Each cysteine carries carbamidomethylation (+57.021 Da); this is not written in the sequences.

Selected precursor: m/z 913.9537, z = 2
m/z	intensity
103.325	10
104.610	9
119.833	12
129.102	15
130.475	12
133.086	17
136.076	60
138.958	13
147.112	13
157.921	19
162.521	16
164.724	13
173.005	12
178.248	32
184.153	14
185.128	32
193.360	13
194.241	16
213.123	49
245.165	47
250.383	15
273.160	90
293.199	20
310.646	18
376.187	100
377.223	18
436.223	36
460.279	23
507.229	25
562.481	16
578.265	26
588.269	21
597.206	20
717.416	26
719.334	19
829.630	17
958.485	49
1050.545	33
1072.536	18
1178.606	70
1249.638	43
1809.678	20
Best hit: [+42.0106]-GLYMAAGAAFDSGIEAIK (85%) or something unlisted (15%)
Modifications: acetylation on the N-terminus
Chemical formula: C82H127N19O26S
Calculated monoisotopic mass: 1825.8920 Da
Error: +0.4 ppm
Matched intensity: 45%
Bonds covered: 9 of 17
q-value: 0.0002
Observed mass: 1825.893 Da
Matched peaks: 147.112 y1, 460.279 y4, 717.416 y7, 1050.545 y10, 1178.606 y12, 1249.638 y13, 213.123 b2, 376.187 b3, 507.229 b4, 578.265 b5, 129.102 y1-H2O, 185.128 a2, 136.076 Y immonium

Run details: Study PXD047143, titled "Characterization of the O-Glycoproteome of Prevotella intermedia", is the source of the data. This sample is of Prevotella intermedia ATCC 25611 = DSM 20706 origin. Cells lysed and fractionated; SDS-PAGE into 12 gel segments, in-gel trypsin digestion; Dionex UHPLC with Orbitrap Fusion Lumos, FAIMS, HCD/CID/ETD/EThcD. Proteins were cut into peptides with trypsin. Measurements were performed with Orbitrap Fusion Lumos as the instrument.